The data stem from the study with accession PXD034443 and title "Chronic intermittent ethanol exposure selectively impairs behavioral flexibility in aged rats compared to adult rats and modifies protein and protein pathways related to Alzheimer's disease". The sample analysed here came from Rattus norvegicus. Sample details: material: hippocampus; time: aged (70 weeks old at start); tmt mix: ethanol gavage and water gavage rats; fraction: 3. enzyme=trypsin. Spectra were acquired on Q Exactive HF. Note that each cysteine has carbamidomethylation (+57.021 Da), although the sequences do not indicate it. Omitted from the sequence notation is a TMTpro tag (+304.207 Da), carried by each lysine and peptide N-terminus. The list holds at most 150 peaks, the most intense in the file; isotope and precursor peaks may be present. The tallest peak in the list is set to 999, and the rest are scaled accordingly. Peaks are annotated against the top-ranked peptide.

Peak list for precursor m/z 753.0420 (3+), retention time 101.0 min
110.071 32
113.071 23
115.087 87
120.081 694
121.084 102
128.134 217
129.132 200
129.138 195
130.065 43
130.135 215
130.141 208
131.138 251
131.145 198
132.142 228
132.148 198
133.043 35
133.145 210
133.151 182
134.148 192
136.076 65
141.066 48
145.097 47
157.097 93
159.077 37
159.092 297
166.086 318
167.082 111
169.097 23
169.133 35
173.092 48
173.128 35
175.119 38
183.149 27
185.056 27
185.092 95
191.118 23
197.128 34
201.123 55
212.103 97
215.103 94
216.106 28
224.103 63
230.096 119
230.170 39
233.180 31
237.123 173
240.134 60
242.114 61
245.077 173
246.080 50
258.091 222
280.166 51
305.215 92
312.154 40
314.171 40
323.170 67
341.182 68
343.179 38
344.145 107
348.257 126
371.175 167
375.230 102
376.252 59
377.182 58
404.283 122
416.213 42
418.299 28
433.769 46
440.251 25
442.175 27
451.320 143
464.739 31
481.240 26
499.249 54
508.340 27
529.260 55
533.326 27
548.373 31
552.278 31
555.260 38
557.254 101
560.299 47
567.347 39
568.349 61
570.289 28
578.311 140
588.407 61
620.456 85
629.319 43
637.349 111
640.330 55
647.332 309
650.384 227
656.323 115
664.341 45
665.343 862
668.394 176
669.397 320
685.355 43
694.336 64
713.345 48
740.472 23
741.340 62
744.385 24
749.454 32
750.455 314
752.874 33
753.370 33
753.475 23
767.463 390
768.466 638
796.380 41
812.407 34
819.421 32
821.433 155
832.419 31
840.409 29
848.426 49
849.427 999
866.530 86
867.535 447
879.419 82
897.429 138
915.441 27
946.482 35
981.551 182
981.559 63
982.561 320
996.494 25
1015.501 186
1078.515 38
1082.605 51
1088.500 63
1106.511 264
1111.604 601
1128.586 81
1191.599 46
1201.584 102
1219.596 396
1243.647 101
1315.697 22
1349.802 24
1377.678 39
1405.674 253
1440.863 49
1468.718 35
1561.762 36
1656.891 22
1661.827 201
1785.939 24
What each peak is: 166.09 y1, 237.12 y2, 376.25 b1, 578.31 b3, 665.34 b4, 849.43 b6, 946.48 b7, 1106.51 b8, 1219.60 b9, 1405.67 b10, 1561.76 b12, 377.18 y4-H2O, 560.30 b3-H2O, 647.33 b4-H2O, 744.39 b5-H2O, 1088.50 b8-H2O, 1201.58 b9-H2O, 348.26 a1, 637.35 a4, 821.43 a6, 1078.52 a8, 1191.60 a9, 1377.68 a10, 343.18 internal WVG, 371.18 internal PCL, 442.18 internal PSPC, 555.26 internal PSPCL, 557.25 internal PCLW, 656.32 internal PCLWV, 713.35 internal PCLWVG, 741.34 internal PSPCLW, 120.08 immonium F, 133.04 immonium C(cam), 159.09 immonium W, 305.22 intact tag, 128.13 reporter ion, 129.13 reporter ion, 129.14 reporter ion, 130.14 reporter ion, 130.14 reporter ion, 131.14 reporter ion, 131.15 reporter ion, 132.14 reporter ion, 132.15 reporter ion, 133.15 reporter ion, 133.15 reporter ion, 134.15 reporter ion, 121.08 immonium F iso1
Top candidate: ADSSPSPCLWVGTTVGTAF
Estimated confidence: 99%
Other candidates: nothing close
PTMs: only the fixed ones
Formula: C94[13C]7H154N22[15N]2O32S
Calculated mass: 2256.1057 Da
Cleavages seen: 11 of 18
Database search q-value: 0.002
Precursor neutral mass: 2256.104 Da
Cleavage: one end was not made by the enzyme
Residues whose order the peaks leave open: D2-S3, P5-S6, V11-G12, T13-T17